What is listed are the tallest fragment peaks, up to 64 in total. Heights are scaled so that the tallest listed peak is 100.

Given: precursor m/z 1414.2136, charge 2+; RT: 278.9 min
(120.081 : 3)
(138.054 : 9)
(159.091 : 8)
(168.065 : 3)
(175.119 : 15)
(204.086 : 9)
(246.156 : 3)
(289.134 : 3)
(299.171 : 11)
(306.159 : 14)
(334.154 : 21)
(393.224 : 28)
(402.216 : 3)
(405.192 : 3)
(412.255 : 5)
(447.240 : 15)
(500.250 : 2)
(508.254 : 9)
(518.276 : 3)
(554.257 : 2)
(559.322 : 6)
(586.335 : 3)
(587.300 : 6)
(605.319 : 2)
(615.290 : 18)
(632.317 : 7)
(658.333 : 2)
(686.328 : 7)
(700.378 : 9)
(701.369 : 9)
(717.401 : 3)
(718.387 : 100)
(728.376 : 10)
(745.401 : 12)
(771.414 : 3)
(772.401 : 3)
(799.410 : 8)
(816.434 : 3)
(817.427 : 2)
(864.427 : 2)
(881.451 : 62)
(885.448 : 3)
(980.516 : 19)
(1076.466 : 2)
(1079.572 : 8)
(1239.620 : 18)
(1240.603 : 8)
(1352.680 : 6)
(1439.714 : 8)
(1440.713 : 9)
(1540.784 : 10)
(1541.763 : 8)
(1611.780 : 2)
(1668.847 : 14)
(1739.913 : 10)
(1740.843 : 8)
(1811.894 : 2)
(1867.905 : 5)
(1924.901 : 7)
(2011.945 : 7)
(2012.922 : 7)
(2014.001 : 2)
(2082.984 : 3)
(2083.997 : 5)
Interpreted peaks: 718.387: y(6) | 881.451: y(7) | 393.224: y(3) | 334.154: b(2) | 980.516: y(8) | 615.290: b(5)-NH3 | 1239.620: y(10) | 447.240: b(3) | 175.119: y(1) | 306.159: a(2) | 1668.847: y(15) | 745.401: b(6) | 299.171: internal-LAN | 728.376: b(6)-NH3 | 1540.784: y(13) | 508.254: y(4) | 700.378: y(6)-H2O | 1440.713: y(12) 13C | 701.369: y(6)-NH3 | 1439.714: y(12) | 799.410: b(7)-NH3 | 1079.572: y(9) | 159.091: immonium W | 632.317: b(5) | 412.255: internal-LANL | 246.156: y(2) | 518.276: b(4) | 120.081: immonium F | 885.448: b(8)-H2O | 816.434: b(7) | 864.427: y(7)-NH3
Proposed peptide: WFLANLASGGAAGATSLC[Carbamidomethyl]VVYPLDFAR [high, 99%]
Modified residues: carbamidomethylation on C18 | Theoretical neutral mass: 2826.4163 Da | Species: Homo sapiens | Residues the ladder does not order: W1-F2, S8-A12, G13-A14, S16-L17, P22-L23

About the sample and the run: Organism: Homo sapiens. Recorded for this sample: material: ejaculated spermatozoa. The proteins underwent trypsin digestion. Fragmentation used: HCD.